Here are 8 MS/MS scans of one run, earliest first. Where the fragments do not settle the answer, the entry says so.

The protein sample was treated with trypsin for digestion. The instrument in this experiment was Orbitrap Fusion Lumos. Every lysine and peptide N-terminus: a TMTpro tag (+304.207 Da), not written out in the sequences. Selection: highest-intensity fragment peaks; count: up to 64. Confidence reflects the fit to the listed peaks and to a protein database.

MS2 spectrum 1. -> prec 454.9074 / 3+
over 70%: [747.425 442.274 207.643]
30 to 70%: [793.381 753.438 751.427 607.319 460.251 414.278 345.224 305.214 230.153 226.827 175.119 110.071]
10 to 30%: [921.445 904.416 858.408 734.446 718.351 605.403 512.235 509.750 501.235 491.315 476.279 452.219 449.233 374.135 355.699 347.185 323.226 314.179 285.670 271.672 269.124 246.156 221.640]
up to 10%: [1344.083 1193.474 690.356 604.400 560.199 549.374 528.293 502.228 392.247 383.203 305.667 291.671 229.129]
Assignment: HQGT(+27.99)FDVAR (0.90)
Chemical formula: C53[13C]7H92N16[15N]2O18
Calculated monoisotopic mass: 1361.7013 Da
Share of listed intensity explained: 54%
Residues the ladder does not order: none
Assigned peaks:
175.119: y1+
246.156: y2+
345.224: y3+
460.251: y4+
607.319: y5+
793.381: y7+
921.445: y8+
442.274: b1+
221.640: b1++
285.670: b2++
314.179: b3++
509.750: b6++
229.129: y2-NH3+
718.351: y6-H2O+
904.416: y8-NH3+
452.219: y8-H2O++
305.667: b3-NH3++
501.235: b6-NH3++
414.278: a1+
449.233: precursor-NH3+++
110.071: imm H
305.214: cleaved tag

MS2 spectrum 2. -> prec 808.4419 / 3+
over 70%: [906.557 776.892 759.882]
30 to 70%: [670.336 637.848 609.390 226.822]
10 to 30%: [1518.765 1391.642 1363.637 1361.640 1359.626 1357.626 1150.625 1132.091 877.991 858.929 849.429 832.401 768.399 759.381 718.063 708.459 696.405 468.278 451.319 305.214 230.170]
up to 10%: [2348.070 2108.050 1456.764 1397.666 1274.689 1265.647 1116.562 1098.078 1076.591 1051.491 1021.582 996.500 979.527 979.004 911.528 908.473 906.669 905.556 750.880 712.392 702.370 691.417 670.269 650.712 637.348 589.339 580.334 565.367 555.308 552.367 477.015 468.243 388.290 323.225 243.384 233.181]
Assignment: YSN(+0.98)GKNEDPTVGTK (0.80); else YSNGKN(+0.98)EDPTVGTK (0.15)
Species: Bdellovibrio bacteriovorus
Assigned peaks (first sequence):
451.319: y1+
552.367: y2+
609.390: y3+
708.459: y4+
906.557: y6+
1021.582: y7+
1150.625: y8+
468.278: b1+
555.308: b2+
670.336: b3+
580.334: b5++
637.348: b6++
759.381: b8++
750.880: b8-NH3++
849.429: b10-H2O++
305.214: cleaved tag

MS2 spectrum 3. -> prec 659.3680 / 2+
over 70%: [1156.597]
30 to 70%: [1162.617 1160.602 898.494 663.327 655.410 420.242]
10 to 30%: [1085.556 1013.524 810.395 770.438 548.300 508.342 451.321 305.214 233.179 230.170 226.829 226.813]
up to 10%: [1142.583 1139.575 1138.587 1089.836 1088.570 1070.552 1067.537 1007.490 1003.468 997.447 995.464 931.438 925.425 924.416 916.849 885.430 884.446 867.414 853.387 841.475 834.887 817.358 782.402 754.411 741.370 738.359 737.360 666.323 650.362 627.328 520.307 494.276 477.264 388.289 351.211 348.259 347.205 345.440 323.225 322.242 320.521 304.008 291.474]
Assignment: N(+0.98)GADFGK (0.99)
Chemical formula: C46[13C]14H94N10[15N]4O18
Calculated monoisotopic mass: 1316.7222 Da
Share of listed intensity explained: 45%
Residues the ladder does not order: none
Assigned peaks:
451.321: y1+
508.342: y2+
655.410: y3+
770.438: y4+
841.475: y5+
898.494: y6+
420.242: b1+
477.264: b2+
548.300: b3+
663.327: b4+
810.395: b5+
867.414: b6+
520.307: a3+
782.402: a5+
650.362: precursor-H2O++
305.214: cleaved tag

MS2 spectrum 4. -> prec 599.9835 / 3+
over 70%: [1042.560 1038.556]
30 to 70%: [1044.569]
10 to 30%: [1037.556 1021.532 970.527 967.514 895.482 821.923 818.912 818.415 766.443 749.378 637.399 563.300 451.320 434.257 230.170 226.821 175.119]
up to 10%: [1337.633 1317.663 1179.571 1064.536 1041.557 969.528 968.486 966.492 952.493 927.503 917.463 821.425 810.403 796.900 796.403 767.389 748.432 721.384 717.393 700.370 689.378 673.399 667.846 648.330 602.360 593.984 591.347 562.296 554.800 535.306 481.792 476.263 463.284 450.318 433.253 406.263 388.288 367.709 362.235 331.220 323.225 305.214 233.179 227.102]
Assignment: RSADFS(+27.99)EAVQTVR (0.40)
Assigned peaks:
175.119: y1+
602.360: y5+
673.399: y6+
917.463: y8+
1064.536: y9+
1179.571: y10+
1337.633: y12+
367.709: b4++
648.330: b9++
593.984: precursor-H2O+++
305.214: cleaved tag

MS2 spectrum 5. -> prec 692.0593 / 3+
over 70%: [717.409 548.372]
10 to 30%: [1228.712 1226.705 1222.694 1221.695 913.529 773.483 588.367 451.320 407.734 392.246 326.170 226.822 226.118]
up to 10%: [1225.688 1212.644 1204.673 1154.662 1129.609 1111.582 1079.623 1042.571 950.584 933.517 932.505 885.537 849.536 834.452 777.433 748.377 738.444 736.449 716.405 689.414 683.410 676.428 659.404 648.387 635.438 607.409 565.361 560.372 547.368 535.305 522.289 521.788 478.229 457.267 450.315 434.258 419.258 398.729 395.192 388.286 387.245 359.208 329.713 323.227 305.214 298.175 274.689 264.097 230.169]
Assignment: SPVEPVQ(+0.98)STAPQPK (0.99)
Chemical formula: C80[13C]14H154N18[15N]4O29
Calculated monoisotopic mass: 2073.1603 Da
Share of listed intensity explained: 58%
Residues the ladder does not order: P2-V3, P5-V6, T9-A10
Assigned peaks:
451.320: y1+
548.372: y2+
274.689: y2++
676.428: y3+
773.483: y4+
387.245: y4++
392.246: b1+
588.367: b3+
717.409: b4+
913.529: b6+
1042.571: b7+
1129.609: b8+
659.404: y3-NH3+
1212.644: b9-H2O+
560.372: a3+
689.414: a4+
885.537: a6+
226.118: internal PQ
326.170: internal PVE
522.289: internal PVEPV
305.214: cleaved tag

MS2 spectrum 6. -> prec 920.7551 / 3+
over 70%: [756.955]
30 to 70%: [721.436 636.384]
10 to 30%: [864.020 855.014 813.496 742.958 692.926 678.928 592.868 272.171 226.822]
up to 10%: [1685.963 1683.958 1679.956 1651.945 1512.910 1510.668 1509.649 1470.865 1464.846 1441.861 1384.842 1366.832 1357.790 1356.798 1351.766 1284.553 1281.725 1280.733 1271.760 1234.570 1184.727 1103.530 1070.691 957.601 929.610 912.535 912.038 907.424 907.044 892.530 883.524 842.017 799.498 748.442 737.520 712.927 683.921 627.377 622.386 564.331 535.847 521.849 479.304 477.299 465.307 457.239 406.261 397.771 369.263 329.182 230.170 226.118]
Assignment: TASFNYDM(+15.99)PQFDDGNYVSDPR at M+1 (0.45)
Assigned peaks:
272.171: y2+
907.424: y8+
1284.553: y11+
1509.649: y13+
406.261: b1+
477.299: b2+
564.331: b3+
1103.530: b7+

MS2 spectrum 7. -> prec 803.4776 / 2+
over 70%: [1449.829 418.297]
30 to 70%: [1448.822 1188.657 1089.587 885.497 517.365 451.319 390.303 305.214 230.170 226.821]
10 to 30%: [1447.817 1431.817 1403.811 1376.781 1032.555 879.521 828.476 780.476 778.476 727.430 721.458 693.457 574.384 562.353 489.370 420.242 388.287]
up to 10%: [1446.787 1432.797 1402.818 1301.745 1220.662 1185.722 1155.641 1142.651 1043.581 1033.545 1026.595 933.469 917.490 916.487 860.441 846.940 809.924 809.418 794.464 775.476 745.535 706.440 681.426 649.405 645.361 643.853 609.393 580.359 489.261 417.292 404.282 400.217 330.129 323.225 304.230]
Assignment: LVGFGTFT(+27.99)K (0.90)
Chemical formula: C64[13C]14H122N12[15N]4O19
Calculated monoisotopic mass: 1604.9423 Da
Share of listed intensity explained: 51%
Species: Bdellovibrio bacteriovorus
Residues the ladder does not order: none
Assigned peaks:
451.319: y1+
580.359: y2+
727.430: y3+
828.476: y4+
885.497: y5+
1032.555: y6+
1089.587: y7+
1188.657: y8+
418.297: b1+
517.365: b2+
574.384: b3+
721.458: b4+
778.476: b5+
879.521: b6+
1026.595: b7+
1155.641: b8+
562.353: y2-H2O+
390.303: a1+
489.370: a2+
693.457: a4+
794.464: precursor-H2O++
305.214: cleaved tag

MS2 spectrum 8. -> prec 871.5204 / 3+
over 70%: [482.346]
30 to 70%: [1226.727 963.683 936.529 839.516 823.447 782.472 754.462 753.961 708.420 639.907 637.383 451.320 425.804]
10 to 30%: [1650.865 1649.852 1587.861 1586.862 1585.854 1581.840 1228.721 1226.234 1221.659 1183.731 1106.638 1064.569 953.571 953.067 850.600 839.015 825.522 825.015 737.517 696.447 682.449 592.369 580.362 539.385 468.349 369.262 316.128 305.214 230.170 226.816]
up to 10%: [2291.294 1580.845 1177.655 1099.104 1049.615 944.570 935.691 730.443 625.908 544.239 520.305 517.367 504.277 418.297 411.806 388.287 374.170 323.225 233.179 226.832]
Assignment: KLLPW(+31.99)IDGLLDAGEK (0.90)
Chemical formula: C102[13C]21H201N21[15N]6O33
Calculated monoisotopic mass: 2611.5407 Da
Share of listed intensity explained: 67%
Residues the ladder does not order: P4-W5
Assigned peaks:
451.320: y1+
580.362: y2+
637.383: y3+
708.420: y4+
823.447: y5+
936.529: y6+
1049.615: y7+
1106.638: y8+
1221.659: y9+
737.517: b1+
369.262: b1++
850.600: b2+
425.804: b2++
963.683: b3+
482.346: b3++
639.907: b5++
696.447: b6++
753.961: b7++
782.472: b8++
839.015: b9++
953.067: b11++
935.691: a3+
316.128: internal PW(+31.99)
544.239: internal PW(+31.99)ID
305.214: cleaved tag
754.462: b7++ isotope
839.516: b9++ isotope
953.571: b11++ isotope